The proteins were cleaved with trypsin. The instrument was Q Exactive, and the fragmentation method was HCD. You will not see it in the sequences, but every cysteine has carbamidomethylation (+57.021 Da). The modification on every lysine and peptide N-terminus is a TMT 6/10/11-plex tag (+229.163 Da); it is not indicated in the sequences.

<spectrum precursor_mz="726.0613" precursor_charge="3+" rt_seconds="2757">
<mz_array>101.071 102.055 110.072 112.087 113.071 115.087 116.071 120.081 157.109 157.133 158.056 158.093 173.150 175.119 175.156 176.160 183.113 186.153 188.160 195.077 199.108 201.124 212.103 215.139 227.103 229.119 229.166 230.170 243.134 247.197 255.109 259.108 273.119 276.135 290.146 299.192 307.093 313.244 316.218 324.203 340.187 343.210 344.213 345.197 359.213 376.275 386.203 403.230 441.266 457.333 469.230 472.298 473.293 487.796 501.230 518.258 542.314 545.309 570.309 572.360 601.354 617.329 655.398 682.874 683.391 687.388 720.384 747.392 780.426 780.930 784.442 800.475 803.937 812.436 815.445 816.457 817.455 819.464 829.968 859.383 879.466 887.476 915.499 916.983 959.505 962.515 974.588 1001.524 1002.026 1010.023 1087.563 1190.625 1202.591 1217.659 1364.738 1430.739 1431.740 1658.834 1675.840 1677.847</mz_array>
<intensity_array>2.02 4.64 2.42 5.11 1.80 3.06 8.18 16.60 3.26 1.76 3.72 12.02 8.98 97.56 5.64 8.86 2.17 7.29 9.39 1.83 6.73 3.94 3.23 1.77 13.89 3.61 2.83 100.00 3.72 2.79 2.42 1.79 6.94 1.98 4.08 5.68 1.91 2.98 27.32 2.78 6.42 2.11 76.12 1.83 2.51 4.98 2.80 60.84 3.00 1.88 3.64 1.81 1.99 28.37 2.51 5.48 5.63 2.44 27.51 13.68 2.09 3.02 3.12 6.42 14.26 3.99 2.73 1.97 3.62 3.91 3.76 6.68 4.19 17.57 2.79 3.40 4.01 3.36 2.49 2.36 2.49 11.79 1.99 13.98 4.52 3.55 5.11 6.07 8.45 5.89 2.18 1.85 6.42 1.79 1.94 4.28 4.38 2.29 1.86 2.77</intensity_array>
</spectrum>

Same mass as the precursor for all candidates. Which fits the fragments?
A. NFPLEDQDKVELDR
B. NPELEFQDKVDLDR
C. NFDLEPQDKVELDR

(B)
Matched b and y fragment ions: 7 for A, 26 for B and 7 for C.

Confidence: 99%
Annotated peaks: 101.071 imm. Q, 102.055 imm. E, 112.087 imm. R-NH3, 120.081 imm. F, 157.109 y_1-H2O, 158.093 y_1-NH3, 175.119 y_1, 199.108 internal-PE-CO, 201.124 internal-DL-CO, 215.139 internal-EL-CO, 227.103 internal-PE, 229.119 internal-DL, 230.170 whole tag, 243.134 internal-EL, 273.119 y_2-NH3, 276.135 internal-FQ, 290.146 y_2, 316.218 a_1, 340.187 internal-PEL, 344.213 b_1, 386.203 y_3-NH3, 403.230 y_3, 441.266 b_2, 457.333 internal-KV, 469.230 internal-PELE, 473.293 internal-DK, 487.796 y_6++, 501.230 y_4-NH3, 518.258 y_4, 542.314 a_3, 545.309 y_7++, 570.309 b_3, 572.360 internal-DKV, 601.354 internal-QDK, 617.329 y_5, 655.398 a_4, 682.874 y_9++, 683.391 b_4, 687.388 internal-DKVD, 720.384 precursor-NH3+++, 747.392 y_10++, 780.426 b_9++, 780.930 b_9++ M+1, 784.442 a_5, 803.937 y_11++, 812.436 b_5, 829.968 b_10++, 887.476 b_11++, 916.983 y_13++, 959.505 b_6, 974.588 y_6, 1001.524 b_13++, 1002.026 b_13++ M+1, 1087.563 b_7, 1202.591 b_8, 1217.659 y_8, 1364.738 y_9